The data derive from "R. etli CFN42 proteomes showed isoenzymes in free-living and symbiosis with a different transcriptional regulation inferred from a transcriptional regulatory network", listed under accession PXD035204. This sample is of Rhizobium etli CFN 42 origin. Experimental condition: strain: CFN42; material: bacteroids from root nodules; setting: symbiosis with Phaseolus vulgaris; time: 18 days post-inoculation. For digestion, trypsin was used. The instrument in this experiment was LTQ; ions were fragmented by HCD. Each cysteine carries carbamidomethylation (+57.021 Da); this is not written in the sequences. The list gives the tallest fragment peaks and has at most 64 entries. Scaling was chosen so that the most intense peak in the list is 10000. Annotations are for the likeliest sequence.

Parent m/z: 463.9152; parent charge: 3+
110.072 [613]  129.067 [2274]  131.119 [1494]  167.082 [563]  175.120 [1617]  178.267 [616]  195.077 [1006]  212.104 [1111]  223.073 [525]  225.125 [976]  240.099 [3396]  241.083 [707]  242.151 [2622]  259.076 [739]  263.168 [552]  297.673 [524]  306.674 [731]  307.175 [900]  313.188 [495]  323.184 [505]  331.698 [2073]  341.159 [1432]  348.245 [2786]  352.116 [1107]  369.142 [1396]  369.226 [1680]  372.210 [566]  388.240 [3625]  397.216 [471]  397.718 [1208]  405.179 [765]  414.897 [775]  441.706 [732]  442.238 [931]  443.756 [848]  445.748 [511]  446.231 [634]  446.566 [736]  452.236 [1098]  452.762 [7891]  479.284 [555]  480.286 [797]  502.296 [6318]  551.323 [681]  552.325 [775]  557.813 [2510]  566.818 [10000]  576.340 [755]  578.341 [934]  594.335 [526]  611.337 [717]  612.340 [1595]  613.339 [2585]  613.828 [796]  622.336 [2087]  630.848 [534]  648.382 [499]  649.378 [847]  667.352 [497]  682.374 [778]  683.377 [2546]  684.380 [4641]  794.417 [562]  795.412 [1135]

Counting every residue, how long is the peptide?
Number of residues: 11.

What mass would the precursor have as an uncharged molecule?
A neutral mass of 1388.724 Da follows from (m/z − 1.00728) × 3.

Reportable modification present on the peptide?
None to report.

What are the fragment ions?
y1 +R 175.120 | y3 +PP 369.226 | y4^2+ +R 263.168 | y5^2+ +H 331.698 | y6^2+ +I 388.240 | y7^2+ +E 452.762 | y8^2+ +V 502.296 | y9^2+ +E 566.818 | y10^2+ +Q 630.848 | y5-NH3^2+ 323.184 | y7-H2O^2+ 443.756 | y9-H2O^2+ 557.813 | y10-NH3^2+ 622.336 | b2-H2O 240.099 | b2-NH3 241.083 | b3-H2O 369.142 | H immonium 110.072

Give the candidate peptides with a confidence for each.
EQEVEIHRPPR - high

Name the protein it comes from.
Nitrogen fixation protein (RHE_PD00231, Q8KLC0), residues 6 to 16.